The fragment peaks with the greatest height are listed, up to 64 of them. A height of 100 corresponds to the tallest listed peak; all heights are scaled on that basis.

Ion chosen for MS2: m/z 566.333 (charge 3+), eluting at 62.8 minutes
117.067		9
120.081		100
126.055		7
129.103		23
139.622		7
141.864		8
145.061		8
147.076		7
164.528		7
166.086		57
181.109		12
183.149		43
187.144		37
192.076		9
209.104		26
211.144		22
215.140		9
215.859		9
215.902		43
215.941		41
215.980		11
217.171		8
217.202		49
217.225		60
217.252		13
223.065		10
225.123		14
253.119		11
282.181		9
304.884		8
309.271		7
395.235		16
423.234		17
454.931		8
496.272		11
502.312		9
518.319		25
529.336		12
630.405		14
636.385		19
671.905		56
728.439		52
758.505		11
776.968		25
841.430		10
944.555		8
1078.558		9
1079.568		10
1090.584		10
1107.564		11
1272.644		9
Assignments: 117.067 [a2]; 145.061 [b2]; 147.076 [y1]; 282.181 [int. PLA]; 502.312 [y4]; 518.319 [y13^3]; 529.336 [y8^2]; 630.405 [y5]; 636.385 [y10^2]; 671.905 [y11^2]; 728.439 [y12^2]; 758.505 [y6]; 776.968 [y13^2]
Proposed peptide: GSPLAVDLWKKKRAQ (very strong, 99%)
Calculated mass: 1695.9784 Da
Share of listed intensity explained: 25%
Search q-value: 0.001
Precursor neutral mass: 1695.977 Da

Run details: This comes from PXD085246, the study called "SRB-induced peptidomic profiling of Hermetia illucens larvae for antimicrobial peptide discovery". This one is from Hermetia illucens. Digestion: none; peptides measured without protease treatment. The fragmentation method was HCD, and the measurements were made on Q Exactive HF-X.